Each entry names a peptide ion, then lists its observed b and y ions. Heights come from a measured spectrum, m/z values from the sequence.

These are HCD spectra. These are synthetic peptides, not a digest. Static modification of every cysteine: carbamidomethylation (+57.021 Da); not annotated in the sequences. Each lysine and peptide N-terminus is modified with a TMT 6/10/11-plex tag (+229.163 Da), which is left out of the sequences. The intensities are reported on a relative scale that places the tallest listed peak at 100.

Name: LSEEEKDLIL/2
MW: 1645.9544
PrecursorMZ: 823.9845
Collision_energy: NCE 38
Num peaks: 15
343.254 15 b1
430.286 5 b2
473.297 1 y4
559.329 6 b3
587.840 5 b6++
645.353 100 b7++
688.371 8 b4
701.895 37 b8++
758.437 22 b9++
817.414 6 b5
830.555 4 y5
959.597 3 y6
1088.640 2 y7
1217.683 3 y8
1304.715 6 y9

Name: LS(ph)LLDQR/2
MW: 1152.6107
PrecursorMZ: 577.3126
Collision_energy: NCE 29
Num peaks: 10
175.119 4 y1
303.178 100 y2
343.254 5 b1
418.204 3 y3
510.253 2 b2
531.289 2 y4
623.337 1 b3
644.373 6 y5
736.421 3 b4
851.448 20 b5

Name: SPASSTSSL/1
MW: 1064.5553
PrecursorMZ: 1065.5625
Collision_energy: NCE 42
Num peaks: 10
132.102 2 y1
219.134 6 y2
306.166 2 y3
317.202 100 b1
414.255 7 b2
485.292 32 b3
572.324 27 b4
659.356 13 b5
760.404 5 b6
847.436 2 b7

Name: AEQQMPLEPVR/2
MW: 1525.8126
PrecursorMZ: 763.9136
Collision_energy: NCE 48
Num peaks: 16
175.119 100 y1
274.187 5 y2
301.207 56 b1
371.240 76 y3
430.250 71 b2
500.283 5 y4
558.308 74 b3
613.367 2 y5
686.367 91 b4
710.420 14 y6
817.408 23 b5
841.460 5 y7
914.460 2 b6
969.519 2 y8
1027.544 2 b7
1097.577 3 y9

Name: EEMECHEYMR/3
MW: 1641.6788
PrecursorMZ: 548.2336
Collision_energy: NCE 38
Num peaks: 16
175.119 83 y1
306.159 11 y2
359.213 19 b1
368.166 37 y5++
448.181 24 y6++
469.223 76 y3
488.255 81 b2
523.218 12 b6++
587.739 20 b7++
598.265 100 y4
619.296 57 b3
735.324 54 y5
748.339 82 b4
895.355 21 y6
908.369 37 b5
1024.397 8 y7

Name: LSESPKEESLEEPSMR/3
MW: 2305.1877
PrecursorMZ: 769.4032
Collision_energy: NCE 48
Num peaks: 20
175.119 93 y1
306.159 16 y2
343.254 46 b1
393.191 5 y3
430.286 31 b2
431.210 2 y7++
490.244 100 y4
550.839 8 b6++
559.329 37 b3
615.361 6 b7++
619.287 13 y5
646.361 27 b4
679.882 7 b8++
723.398 8 b9++
748.329 4 y6
844.461 3 b11++
861.413 3 y7
948.445 6 y8
1077.488 3 y9
1206.531 2 y10

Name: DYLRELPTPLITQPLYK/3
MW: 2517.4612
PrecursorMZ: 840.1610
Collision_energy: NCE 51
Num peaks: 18
345.197 100 b1
376.276 90 y1
389.226 42 b4++
453.748 42 b5++
508.260 91 b2
510.290 27 b6++
539.339 77 y2
558.816 14 b7++
609.340 13 b8++
621.345 64 b3
652.423 26 y3
657.866 10 b9++
714.408 9 b10++
749.476 33 y4
777.446 14 b4
906.488 13 b5
1019.572 7 b6
1217.673 4 b8

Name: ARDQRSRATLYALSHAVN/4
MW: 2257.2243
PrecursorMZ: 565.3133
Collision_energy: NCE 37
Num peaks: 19
133.061 23 y1
232.129 11 y2
286.671 3 b3++
457.308 3 b2
516.625 5 b11+++
540.304 23 b12+++
550.318 3 b7++
562.973 6 y15+++
572.335 53 b3
577.999 44 b13+++
607.009 100 b14+++
636.360 2 b9++
652.696 13 b15+++
658.359 2 y12++
676.375 5 b16+++
774.434 3 b11++
809.952 6 b12++
866.494 5 b13++
910.010 2 b14++

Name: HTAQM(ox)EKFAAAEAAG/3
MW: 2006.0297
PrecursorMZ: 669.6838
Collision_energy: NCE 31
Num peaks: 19
147.076 47 y2
218.114 19 y3
334.190 39 b4++
347.156 6 y4
367.229 14 b1
407.708 33 b5++
418.193 3 y5
468.277 11 b2
472.229 28 b6++
539.314 31 b3
597.322 100 y10++
650.858 56 b7++
667.372 14 b4
724.392 36 b8++
759.911 75 b9++
795.429 72 b10++
830.948 53 b11++
895.469 83 b12++
930.988 42 b13++

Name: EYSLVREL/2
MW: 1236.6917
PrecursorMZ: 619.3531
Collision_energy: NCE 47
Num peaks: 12
132.102 13 y1
359.213 41 b1
417.246 8 y3
489.285 5 b6++
516.314 9 y4
522.276 38 b2
553.806 3 b7++
609.308 100 b3
629.398 5 y5
716.430 4 y6
722.392 42 b4
879.493 14 y7